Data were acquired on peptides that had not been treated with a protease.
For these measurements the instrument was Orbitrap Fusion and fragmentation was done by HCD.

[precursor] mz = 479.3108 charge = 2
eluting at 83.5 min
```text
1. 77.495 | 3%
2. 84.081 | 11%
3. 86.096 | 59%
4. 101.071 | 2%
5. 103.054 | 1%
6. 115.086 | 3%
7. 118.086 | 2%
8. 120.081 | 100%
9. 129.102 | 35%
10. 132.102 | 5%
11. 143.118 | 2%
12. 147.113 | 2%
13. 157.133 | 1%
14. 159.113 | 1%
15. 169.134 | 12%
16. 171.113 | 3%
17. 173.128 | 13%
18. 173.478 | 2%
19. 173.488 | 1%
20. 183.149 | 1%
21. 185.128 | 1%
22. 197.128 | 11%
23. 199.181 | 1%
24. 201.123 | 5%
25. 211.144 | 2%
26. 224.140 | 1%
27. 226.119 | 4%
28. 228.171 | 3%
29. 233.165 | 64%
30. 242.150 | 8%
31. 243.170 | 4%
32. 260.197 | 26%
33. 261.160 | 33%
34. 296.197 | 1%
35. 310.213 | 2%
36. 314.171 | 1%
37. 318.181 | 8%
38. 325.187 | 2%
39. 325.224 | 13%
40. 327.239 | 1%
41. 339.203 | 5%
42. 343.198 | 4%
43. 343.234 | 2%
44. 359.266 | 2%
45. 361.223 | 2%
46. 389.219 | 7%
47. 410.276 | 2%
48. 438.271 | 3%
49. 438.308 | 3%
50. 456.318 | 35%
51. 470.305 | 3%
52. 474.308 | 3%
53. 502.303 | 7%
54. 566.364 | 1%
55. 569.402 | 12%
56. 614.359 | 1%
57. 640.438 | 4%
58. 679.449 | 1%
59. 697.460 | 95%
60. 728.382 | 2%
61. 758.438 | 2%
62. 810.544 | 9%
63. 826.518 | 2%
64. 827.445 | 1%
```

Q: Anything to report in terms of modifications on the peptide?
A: No modifications to list.

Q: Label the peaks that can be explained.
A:
- 132.102: y1
- 260.197: y2
- 359.266: y3
- 456.318: y4
- 569.402: y5
- 640.438: y6
- 697.460: y7
- 810.544: y8
- 261.160: b2
- 318.181: b3
- 389.219: b4
- 502.303: b5
- 826.518: b8
- 243.170: y2-17
- 438.308: y4-18
- 233.165: a2
- 361.223: a4
- 474.308: a5
- 470.305: p-18^2+
- 143.118: int(LG-28)
- 157.133: int(AL-28)
- 169.134: int(PV-28)
- 171.113: int(LG)
- 183.149: int(LP-28)
- 185.128: int(AL)
- 197.128: int(PV)
- 211.144: int(LP)
- 228.171: int(VK)
- 242.150: int(LGA)
- 310.213: int(LPV)
- 325.224: int(PVK)
- 339.203: int(GALP)
- 84.081: imm(K-17)
- 86.096: imm(L/I)
- 120.081: imm(F)

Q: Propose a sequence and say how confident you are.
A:
- FLGALPVKL (confidence 0.99)

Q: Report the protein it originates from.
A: Neurotrophin receptor-interacting factor homolog (ZNF274, Q96GC6), residues 209 to 217.